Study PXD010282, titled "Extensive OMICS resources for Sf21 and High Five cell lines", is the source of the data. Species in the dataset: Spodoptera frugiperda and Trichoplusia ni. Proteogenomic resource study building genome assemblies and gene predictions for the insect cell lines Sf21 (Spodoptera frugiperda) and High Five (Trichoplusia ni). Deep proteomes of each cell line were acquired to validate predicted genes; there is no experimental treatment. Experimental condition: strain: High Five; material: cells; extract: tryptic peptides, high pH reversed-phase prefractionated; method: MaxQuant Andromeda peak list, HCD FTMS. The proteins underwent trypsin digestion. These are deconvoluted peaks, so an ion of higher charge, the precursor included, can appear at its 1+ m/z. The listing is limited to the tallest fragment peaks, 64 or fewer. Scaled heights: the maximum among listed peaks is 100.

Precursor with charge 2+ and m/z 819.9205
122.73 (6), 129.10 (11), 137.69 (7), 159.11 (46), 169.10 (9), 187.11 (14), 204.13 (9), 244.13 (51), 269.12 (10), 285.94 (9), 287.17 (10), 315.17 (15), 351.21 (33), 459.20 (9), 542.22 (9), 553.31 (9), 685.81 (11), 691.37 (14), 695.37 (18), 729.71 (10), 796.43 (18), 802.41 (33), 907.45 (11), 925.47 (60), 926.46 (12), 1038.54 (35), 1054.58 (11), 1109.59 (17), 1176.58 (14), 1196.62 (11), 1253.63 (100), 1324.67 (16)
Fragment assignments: {"y2": 204.13, "y3": 351.21, "y7": 695.37, "y8": 796.43, "y9": 925.47, "y10": 1038.54, "y11": 1109.59, "y12": 1196.62, "y13": 1253.63, "y14": 1324.67, "b2": 187.11, "b3": 244.13, "b4": 315.17, "y1-H2O": 129.10, "y9-H2O": 907.45, "b2-H2O": 169.10, "b11-H2O": 926.46, "a2": 159.11, "a4": 287.17}
Proposed sequence: SVGAAGSAIETGSSLFGK
Confidence: 99%
Competing matches: nothing close
Mods: none | Calculated monoisotopic mass: 1637.8261 Da | Error: +0.2 ppm | Explained intensity: 77% | Cleavages seen: 12 of 17 | Protein: Perilipin-4-like isoform X1 (LOC113502218, A0A7E5WFK9) | Species: Trichoplusia ni | Measured neutral mass: 1637.826 Da | Peptide ends: one end was not made by the enzyme | Order not fixed by the main ion series: S1-V2, G12-L15, G17-K18